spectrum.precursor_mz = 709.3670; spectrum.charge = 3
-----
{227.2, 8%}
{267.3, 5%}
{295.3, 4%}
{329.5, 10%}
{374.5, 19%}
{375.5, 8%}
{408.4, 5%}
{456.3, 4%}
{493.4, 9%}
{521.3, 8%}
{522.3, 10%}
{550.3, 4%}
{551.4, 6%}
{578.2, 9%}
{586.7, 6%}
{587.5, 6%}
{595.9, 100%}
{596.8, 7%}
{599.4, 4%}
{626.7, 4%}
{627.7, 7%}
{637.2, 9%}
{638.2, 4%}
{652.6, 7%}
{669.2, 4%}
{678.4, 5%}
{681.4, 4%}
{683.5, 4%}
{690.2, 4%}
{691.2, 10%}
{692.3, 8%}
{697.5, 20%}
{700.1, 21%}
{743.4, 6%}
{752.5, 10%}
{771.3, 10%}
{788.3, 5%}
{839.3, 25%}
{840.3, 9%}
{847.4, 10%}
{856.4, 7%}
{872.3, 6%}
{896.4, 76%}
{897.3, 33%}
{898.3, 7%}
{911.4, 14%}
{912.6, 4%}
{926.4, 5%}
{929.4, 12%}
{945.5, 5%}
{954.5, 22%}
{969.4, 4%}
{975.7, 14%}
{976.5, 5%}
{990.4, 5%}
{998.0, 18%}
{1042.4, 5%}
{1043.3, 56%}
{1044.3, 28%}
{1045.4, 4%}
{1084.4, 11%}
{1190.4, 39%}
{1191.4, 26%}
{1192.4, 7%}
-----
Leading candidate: ISDVDNVLLDIGTGYYIQK - fairly high
Calculated mass: 2125.0943 Da
Precursor error: -7.1 ppm
Share of listed intensity explained: 23%
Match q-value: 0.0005
Precursor neutral mass: 2125.079 Da
Order not fixed by the main ion series: I1-V7, G14-Y15, Y16-I17
Peaks accounted for: 522.3 is y(9)++ | 551.4 is y(4)+ | 599.4 is b(11)++ | 669.2 is b(13)-H2O++ | 678.4 is b(13)++ | 743.4 is b(7)+ | 771.3 is y(6)+ | 788.3 is b(15)++ | 839.3 is b(8)-NH3+ | 840.3 is b(8)-NH3+ M+1 | 847.4 is y(15)-H2O++ | 872.3 is y(7)+ | 911.4 is y(8)-H2O+ | 926.4 is b(17)++ | 929.4 is y(8)+ | 954.5 is y(17)-H2O++ | 969.4 is b(9)+ | 990.4 is b(18)++ | 998.0 is y(18)-H2O++ | 1042.4 is y(9)+ | 1084.4 is b(10)+

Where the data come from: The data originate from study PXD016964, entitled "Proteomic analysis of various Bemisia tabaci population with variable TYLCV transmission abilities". Sample species: Bemisia tabaci. Recorded for this sample: material: whole adult insects; medium: cotton seedlings. The proteins underwent trypsin digestion. Instrument used: LTQ Orbitrap Velos. Expect fragment mass errors of up to 0.5 m/z.